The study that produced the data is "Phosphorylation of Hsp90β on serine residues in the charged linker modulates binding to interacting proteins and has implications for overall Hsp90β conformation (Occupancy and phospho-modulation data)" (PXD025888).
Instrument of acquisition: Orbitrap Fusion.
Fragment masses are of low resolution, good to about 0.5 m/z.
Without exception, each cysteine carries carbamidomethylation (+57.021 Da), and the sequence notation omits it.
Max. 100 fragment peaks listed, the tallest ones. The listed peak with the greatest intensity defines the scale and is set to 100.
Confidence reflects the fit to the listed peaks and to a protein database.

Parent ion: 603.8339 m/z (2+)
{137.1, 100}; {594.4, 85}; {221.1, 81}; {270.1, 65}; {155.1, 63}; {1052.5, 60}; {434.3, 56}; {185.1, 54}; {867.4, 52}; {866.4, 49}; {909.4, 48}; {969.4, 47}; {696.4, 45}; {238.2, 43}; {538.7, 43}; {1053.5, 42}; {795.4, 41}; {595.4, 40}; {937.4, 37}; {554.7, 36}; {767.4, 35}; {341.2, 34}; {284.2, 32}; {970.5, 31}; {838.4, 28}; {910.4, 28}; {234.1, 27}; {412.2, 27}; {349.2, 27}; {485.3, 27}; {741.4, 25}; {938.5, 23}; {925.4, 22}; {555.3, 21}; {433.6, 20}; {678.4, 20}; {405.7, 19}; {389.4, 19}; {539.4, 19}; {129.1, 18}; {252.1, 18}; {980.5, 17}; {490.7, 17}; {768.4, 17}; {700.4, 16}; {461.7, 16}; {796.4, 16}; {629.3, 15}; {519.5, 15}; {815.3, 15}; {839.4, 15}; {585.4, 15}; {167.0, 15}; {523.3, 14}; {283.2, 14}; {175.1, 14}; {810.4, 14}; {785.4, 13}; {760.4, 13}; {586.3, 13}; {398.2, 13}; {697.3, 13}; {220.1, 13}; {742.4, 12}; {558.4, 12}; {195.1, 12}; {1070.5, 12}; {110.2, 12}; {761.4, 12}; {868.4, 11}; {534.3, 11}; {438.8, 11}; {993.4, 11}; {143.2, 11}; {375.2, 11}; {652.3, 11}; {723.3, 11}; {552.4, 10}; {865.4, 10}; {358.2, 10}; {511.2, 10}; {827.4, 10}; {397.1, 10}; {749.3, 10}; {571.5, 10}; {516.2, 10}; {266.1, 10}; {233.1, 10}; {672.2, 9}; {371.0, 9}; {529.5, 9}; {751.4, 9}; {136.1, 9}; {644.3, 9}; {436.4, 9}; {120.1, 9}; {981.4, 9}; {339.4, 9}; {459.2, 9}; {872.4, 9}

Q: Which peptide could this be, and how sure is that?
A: AR(+10.01)PPYTVAADK(+8.01)
Assignment confidence: very strong

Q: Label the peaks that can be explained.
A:
| m/z | ion |
|---|---|
| 136.1 | Y immonium |
| 137.1 | y1-H2O |
| 155.1 | y1 |
| 220.1 | b2-H2O |
| 221.1 | b2-NH3 |
| 238.2 | b2 |
| 252.1 | y2-H2O |
| 270.1 | y2 |
| 341.2 | y3 |
| 412.2 | y4 |
| 485.3 | y9 2+ |
| 511.2 | y5 |
| 696.4 | b6 |
| 697.3 | b6 13C |
| 795.4 | b7 |
| 796.4 | b7 13C |
| 866.4 | b8 |
| 872.4 | y8 |
| 937.4 | b9 |
| 938.5 | b9 13C |
| 969.4 | y9 |
| 970.5 | y9 13C |
| 1052.5 | b10 |
| 1053.5 | b10 13C |

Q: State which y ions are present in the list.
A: y1, y2, y3, y4, y5, y8 and y9.

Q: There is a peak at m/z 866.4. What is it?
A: The peak at m/z 866.4 is the ion b8, which here means the first 8 residues (ARPPYTVA), charge 1+.

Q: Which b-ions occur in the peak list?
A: b2, b6, b7, b8, b9 and b10.

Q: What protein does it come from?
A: tRNA endonuclease ANKZF1 (ANKZF1, Q9H8Y5), residues 568 to 578.